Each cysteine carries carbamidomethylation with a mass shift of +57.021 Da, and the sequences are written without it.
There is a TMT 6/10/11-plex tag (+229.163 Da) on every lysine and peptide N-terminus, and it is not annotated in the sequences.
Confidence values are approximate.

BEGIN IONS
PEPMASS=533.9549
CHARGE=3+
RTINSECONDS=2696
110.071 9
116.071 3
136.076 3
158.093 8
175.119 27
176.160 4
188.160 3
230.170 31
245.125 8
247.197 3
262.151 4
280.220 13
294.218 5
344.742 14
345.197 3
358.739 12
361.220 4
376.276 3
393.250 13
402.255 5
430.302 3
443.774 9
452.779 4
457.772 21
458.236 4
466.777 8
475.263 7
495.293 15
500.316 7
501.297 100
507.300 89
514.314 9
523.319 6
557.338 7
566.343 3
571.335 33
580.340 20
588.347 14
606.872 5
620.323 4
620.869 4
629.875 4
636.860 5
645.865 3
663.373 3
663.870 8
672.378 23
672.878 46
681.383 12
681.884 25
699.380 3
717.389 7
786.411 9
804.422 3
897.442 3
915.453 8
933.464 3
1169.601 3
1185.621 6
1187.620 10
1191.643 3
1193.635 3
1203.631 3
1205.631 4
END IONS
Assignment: KES(ph)ELNVSR, 0.99
Modifications: phosphorylation on S3; Molecular formula: C59[13C]8H117N16[15N]2O24P; Precursor mass error: -0.4 ppm; Explained intensity: 45%; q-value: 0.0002; Protein: Uncharacterized protein (PF3D7_1327300, A0A5K1K8E0); Location: 699-707; Protein's organism: Plasmodium falciparum; Neutral mass: 1598.843 Da
Peak assignments:
* 158.09 = y(1)-NH3
* 175.12 = y(1)
* 230.17 = intact tag
* 245.13 = y(2)-NH3
* 262.15 = y(2)
* 294.22 = b(1)²⁺
* 358.74 = b(2)²⁺
* 361.22 = y(3)
* 393.25 = b(3)-H3PO4²⁺
* 457.77 = b(4)-H3PO4²⁺
* 458.24 = y(4)-NH3
* 475.26 = y(4)
* 501.30 = precursor-H3PO4³⁺
* 514.31 = b(5)-H3PO4²⁺
* 571.34 = b(6)-H3PO4²⁺
* 588.35 = y(5)
* 620.32 = b(6)²⁺
* 620.87 = b(7)-H3PO4²⁺
* 699.38 = y(6)-H2O
* 717.39 = y(6)
* 786.41 = y(7)-H3PO4
* 915.45 = y(8)-H3PO4

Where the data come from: Biological source: Plasmodium falciparum 3D7. Experimental condition: strain: 3D7 DiCre PP7-HA:loxP; material: schizonts (saponin-lysed parasite pellet); medium: RPMI 1640 with Albumax II in human erythrocytes; extract: SMOAC phosphopeptide enrichment, basic reversed-phase fractionation; tmt channels: vehicle (DMSO) vs rapamycin-induced PP7 disruption, 5 each; fraction: fraction 4. Cleavage enzyme: trypsin. Instrument: Orbitrap Eclipse; fragmentation: HCD.